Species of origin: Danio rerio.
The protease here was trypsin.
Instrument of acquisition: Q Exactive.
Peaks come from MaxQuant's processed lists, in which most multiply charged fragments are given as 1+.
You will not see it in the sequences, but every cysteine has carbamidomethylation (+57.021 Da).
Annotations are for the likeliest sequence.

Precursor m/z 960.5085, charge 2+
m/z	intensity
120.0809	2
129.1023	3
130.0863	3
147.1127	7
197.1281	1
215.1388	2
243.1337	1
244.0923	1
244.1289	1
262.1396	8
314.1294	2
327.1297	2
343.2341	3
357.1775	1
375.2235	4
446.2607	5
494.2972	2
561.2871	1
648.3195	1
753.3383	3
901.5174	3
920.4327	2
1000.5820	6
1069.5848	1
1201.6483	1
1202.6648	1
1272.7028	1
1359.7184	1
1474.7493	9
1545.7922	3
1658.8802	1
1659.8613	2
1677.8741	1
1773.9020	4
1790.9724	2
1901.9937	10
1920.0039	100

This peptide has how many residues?
The peptide is 17 residues long.

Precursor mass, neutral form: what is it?
Neutral mass: 1919.002 Da; formula: (m/z − 1.00728) × 2.

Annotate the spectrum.
y1	147.1127
y2	262.1396
y3	375.2235
y4	446.2607
y5	561.2871
y6	648.3195
y9	920.4327
y15	1677.8741
y16	1790.9724
b2	243.1337
b7	901.5174
b8	1000.5820
b10	1201.6483
b11	1272.7028
b12	1359.7184
b13	1474.7493
b14	1545.7922
b15	1658.8802
b16	1773.9020
y1-H2O	129.1023
y1-NH3	130.0863
y2-H2O	244.1289
y15-H2O	1659.8613
a2	215.1388
prec	1920.0039
imm F	120.0809

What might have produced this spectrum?
- EIFLRELVSNASDALDK | 0.99

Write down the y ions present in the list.
y1, y2, y3, y4, y5, y6, y9, y15 and y16.

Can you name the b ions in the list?
b2, b7, b8, b10, b11, b12, b13, b14, b15 and b16.